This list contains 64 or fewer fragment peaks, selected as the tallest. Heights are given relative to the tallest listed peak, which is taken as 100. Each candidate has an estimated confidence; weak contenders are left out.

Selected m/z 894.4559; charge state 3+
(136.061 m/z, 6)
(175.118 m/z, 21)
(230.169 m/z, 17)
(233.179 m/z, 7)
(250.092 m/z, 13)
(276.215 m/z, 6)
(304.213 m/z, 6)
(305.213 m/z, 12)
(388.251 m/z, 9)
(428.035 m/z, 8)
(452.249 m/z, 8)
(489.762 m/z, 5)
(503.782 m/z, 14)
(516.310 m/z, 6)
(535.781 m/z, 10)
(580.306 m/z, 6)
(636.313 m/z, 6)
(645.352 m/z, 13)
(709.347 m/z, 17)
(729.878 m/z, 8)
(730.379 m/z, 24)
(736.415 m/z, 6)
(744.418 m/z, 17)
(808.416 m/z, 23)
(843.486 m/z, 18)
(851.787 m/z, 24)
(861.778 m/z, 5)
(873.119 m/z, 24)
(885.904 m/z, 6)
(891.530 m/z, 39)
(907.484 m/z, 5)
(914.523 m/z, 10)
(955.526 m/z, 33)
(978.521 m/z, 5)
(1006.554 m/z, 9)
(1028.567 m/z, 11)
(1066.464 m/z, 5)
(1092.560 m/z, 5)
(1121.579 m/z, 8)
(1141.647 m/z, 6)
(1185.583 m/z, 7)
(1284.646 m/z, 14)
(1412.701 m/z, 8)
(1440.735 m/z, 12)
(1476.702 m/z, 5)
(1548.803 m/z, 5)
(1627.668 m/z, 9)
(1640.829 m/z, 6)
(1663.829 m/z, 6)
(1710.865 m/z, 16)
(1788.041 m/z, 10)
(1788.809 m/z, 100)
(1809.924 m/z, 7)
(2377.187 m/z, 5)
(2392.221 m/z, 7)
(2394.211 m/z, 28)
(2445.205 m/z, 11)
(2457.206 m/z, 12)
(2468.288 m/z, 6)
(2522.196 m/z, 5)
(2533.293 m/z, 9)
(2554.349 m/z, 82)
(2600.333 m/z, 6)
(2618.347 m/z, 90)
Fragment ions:
175.12: y1+
304.21: y2++
955.53: y6+
535.78: y7++
1185.58: y8+
1476.70: y10+
452.25: b1+
580.31: b2+
709.35: b3+
808.42: b4+
907.48: b5+
978.52: b6+
1092.56: b7+
891.53: y6-CH4SO+
1006.55: y7-CH4SO+
503.78: y7-CH4SO++
1121.58: y8-CH4SO+
1284.65: y9-CH4SO+
1412.70: y10-CH4SO+
1710.87: y13-CH4SO+
1809.92: y14-CH4SO+
516.31: b2-CH4SO+
645.35: b3-CH4SO+
744.42: b4-CH4SO+
843.49: b5-CH4SO+
914.52: b6-CH4SO+
1028.57: b7-CH4SO+
1141.65: b8-CH4SO+
873.12: parent-CH4SO+++
305.21: tag ion
Ranked matches:
  (+304.21)-M(+15.99)QEVVANLQYDDGSGM(+15.99)K(+304.21)R | 0.99
Modifications: a TMTpro tag on the N-terminus, oxidation on M1, oxidation on M16 and a TMTpro tag on K17
Elemental formula: C100[13C]14H187N27[15N]4O38S2
Calculated mass: 2680.3446 Da
Mass error: +0.5 ppm
Explained intensity: 40%
Protein: DNA damage-binding protein 1 (Ddb1, Q3U1J4)
Position in protein: 1105-1122
Organism: Mus musculus
Order not shown by the fragments: Q9-Y10, G13-M16

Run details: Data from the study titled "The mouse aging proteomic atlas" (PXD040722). The sample material stems from Mus musculus. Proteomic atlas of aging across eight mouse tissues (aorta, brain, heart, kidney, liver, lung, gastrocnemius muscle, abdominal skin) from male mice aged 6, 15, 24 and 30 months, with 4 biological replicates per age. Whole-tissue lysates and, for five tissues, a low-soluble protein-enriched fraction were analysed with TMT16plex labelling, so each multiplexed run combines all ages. Experimental condition: strain: C57BL/6J; genotype: wild type; mixed in run: ages 6, 15, 24 and 30 months. Protease for the digest: trypsin. What were the spectra measured on? Orbitrap Fusion Lumos.